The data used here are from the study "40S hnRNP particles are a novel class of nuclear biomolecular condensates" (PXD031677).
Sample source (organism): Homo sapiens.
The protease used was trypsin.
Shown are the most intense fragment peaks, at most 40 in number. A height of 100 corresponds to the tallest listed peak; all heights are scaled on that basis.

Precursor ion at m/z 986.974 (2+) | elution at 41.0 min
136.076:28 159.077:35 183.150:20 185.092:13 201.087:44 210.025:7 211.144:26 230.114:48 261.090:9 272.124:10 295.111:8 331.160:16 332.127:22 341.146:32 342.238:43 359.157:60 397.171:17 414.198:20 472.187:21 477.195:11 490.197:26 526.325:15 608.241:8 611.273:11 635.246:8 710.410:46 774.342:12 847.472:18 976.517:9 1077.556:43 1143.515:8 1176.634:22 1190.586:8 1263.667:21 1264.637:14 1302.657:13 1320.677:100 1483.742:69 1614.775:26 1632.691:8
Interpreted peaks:
* 342.238 = y3 +PLL
* 526.325 = y5 +PS
* 710.410 = y7 +PS
* 847.472 = y8 +H
* 976.517 = y9 +E
* 1077.556 = y10 +T
* 1176.634 = y11 +V
* 1263.667 = y12 +S
* 1320.677 = y13 +G
* 1483.742 = y14 +Y
* 1614.775 = y15 +M
* 159.077 = b2 +SA
* 230.114 = b3 +A
* 359.157 = b4 +E
* 490.197 = b5 +M
* 1302.657 = y13-18
* 341.146 = b4-18
* 472.187 = b5-18
* 635.246 = b6-18
* 331.160 = a4
* 183.150 = int(PL-28)
* 185.092 = int(PS)
* 201.087 = int(AE)
* 211.144 = int(PL)
* 261.090 = int(EM)
* 272.124 = int(AAE)
* 295.111 = int(MY)
* 332.127 = int(AEM)
* 136.076 = imm Y
Rank 1: SAAEMYGSVTEHPSPSPLL
Probability correct: 0.99
Next best: none in contention
Modifications: none; Molecular formula: C86H133N21O30S; Monoisotopic mass: 1971.9248 Da; From protein: Heterogeneous nuclear ribonucleoproteins C1/C2 (HNRNPC, P07910); Position in protein: 100-118; Termini: one end was not made by the enzyme; Residues whose order the peaks leave open: S1-A2, P13-S14, P15-S16, P17-L19